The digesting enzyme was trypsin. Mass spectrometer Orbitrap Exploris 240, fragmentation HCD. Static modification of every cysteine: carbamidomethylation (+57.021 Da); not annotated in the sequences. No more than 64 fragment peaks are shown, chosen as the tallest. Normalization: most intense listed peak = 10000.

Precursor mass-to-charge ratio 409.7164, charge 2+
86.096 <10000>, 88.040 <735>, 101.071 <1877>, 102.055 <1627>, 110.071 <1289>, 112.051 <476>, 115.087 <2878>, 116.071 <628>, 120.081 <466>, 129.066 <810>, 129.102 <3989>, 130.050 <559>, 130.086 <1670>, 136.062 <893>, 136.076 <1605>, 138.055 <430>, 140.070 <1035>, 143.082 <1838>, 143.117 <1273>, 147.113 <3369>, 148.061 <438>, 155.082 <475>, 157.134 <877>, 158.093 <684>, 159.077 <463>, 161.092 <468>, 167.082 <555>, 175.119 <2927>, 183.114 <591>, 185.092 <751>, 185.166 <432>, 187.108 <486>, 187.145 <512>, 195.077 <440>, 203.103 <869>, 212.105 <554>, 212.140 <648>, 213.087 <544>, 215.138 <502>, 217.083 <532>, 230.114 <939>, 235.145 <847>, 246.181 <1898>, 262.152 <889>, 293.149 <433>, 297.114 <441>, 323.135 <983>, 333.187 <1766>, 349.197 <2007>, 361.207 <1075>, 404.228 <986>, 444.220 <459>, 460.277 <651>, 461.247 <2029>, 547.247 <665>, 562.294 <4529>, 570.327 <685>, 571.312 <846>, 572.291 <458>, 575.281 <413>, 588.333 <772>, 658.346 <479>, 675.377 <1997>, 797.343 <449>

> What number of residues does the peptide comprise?
The peptide is 7 residues long.

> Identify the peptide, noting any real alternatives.
ETQVDVK
Confidence in the match: secure, 99%

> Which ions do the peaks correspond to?
147.113  y1 +K
246.181  y2 +V
361.207  y3 +D
460.277  y4 +V
588.333  y5 +Q
129.102  y1-H2O
130.086  y1-NH3
570.327  y5-H2O
571.312  y5-NH3
213.087  b2-H2O
102.055  a1
203.103  a2
88.040  imm. D
101.071  imm. Q
Apparently also in the isolation window: AALTQASR (2+, m/z 409.23): b2 143.082, y1 175.119, y2 262.152, y3 333.187, y4 461.247, y5 562.294, y6 675.377